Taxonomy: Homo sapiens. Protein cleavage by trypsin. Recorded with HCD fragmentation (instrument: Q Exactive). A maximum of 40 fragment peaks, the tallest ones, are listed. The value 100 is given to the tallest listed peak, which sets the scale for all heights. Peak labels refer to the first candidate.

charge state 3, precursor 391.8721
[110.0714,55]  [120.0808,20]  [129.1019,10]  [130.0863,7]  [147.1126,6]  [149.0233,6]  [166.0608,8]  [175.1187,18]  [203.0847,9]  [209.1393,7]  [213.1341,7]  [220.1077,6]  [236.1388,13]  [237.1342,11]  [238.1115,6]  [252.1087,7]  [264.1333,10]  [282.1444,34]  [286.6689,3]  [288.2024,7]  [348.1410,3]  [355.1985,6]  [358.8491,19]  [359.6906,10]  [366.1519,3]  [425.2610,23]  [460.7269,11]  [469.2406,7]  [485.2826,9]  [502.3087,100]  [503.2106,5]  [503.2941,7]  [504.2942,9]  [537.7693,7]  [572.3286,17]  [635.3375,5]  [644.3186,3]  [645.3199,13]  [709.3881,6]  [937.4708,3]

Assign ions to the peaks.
{"immonium H": 110.0714, "y3": 425.2610, "immonium F": 120.0808, "y8(3+)": 358.8491, "y1": 175.1187, "y4": 572.3286, "y7-NH3(2+)": 460.7269, "b2": 237.1342, "y7(2+)": 469.2406, "a2": 209.1393, "y2": 288.2024, "y3(2+)": 213.1341, "y8(2+)": 537.7693, "HN internal": 252.1087, "y5(2+)": 355.1985, "y5": 709.3881, "HNNH internal": 503.2106, "y4(2+)": 286.6689, "HNN internal": 366.1519, "y7": 937.4708}

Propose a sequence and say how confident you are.
VHNNHFHIR
Certainty: 0.99
Other candidates: none